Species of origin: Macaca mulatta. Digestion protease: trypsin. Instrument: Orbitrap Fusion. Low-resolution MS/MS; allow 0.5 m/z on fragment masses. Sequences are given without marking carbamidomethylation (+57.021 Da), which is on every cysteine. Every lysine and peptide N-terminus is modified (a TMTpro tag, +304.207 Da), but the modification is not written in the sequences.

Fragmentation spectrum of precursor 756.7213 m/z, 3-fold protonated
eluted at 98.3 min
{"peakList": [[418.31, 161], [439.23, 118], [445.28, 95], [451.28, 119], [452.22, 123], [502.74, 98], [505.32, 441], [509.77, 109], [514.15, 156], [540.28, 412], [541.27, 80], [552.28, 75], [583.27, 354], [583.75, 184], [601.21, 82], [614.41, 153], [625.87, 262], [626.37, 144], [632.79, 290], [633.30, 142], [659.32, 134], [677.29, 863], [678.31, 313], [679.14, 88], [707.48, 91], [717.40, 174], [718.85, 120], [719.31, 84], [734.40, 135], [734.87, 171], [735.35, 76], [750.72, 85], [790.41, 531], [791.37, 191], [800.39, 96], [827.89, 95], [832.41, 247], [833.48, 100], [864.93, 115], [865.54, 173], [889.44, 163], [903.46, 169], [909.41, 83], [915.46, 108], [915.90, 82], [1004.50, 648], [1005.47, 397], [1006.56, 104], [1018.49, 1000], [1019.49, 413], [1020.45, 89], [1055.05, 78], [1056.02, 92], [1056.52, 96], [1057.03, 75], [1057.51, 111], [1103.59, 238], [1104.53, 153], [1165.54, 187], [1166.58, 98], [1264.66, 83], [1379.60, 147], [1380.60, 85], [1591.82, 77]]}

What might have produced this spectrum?
LSPDDADFVDVLHTYTR [confident, 99%]

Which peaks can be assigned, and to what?
- y3, 439.23
- y4, 540.28
- y5, 677.29
- y6, 790.41
- y7, 889.44
- y7(2+), 445.28
- y8, 1004.50
- y8(2+), 502.74
- y9, 1103.59
- y9(2+), 552.28
- y10(2+), 625.87
- y12(2+), 718.85
- b1, 418.31
- b2, 505.32
- b4, 717.40
- b5, 832.41
- b6, 903.46
- b7, 1018.49
- b8, 1165.54
- b8(2+), 583.27
- b9, 1264.66
- b9(2+), 632.79
- b10, 1379.60
- b12, 1591.82
- b13(2+), 864.93
- b14(2+), 915.46
- y5-18, 659.32
- prec-18(3+), 750.72
- y4 M+1, 541.27
- y5 M+1, 678.31
- y6 M+1, 791.37
- b5 M+1, 833.48
- y8 M+1, 1005.47
- b7 M+1, 1019.49
- y9 M+1, 1104.53
- b8 M+1, 1166.58
- b10 M+1, 1380.60

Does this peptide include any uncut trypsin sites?
Missed sites: 0.